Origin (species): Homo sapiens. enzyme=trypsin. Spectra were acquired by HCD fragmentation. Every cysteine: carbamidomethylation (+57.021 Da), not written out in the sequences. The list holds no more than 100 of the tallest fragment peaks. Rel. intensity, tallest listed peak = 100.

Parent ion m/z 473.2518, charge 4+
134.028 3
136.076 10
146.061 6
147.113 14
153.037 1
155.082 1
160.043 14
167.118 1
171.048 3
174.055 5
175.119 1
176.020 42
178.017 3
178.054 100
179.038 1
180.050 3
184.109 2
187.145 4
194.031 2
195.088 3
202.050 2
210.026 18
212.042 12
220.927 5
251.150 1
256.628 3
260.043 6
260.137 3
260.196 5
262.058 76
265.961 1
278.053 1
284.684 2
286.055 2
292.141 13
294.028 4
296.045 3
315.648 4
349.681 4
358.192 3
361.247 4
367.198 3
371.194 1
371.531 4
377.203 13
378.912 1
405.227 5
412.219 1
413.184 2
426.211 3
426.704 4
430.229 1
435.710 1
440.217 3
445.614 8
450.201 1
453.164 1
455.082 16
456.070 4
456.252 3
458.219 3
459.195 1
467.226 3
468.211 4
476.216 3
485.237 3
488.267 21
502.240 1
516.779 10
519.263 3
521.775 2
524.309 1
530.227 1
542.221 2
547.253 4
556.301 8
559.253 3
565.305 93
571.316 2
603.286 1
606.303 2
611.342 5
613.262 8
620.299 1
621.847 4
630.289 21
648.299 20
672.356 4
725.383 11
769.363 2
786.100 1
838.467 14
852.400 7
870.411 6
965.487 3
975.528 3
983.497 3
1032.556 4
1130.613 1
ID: W[Dioxidation]KEATIPGHLNSYTIK, probability 90%
Modified residues: dioxidation on W1 | Molecular formula: C86H132N22O26 | Error: +5.2 ppm | Matched intensity: 39% | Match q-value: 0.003 | Species: Homo sapiens | Residues whose order the peaks leave open: W1-E3
Ions assigned:
565.305,y10(2+)
488.267,y8(2+)
630.289,b5-H2O
648.299,b5
147.113,y1
838.467,y7
377.203,y10(3+)
292.141,int. PGH
725.383,y6
136.076,imm(Y)
516.779,y9(2+)
556.301,y10-H2O(2+)
611.342,y5
260.196,y2
405.227,int. IPGH
621.847,y11(2+)
361.247,y3
1032.556,y9
315.648,b5-H2O(2+)
547.253,b4
476.216,b3
975.528,y8
606.303,int. PGHLNS
430.229,int. KEAT
530.227,b4-NH3
524.309,y4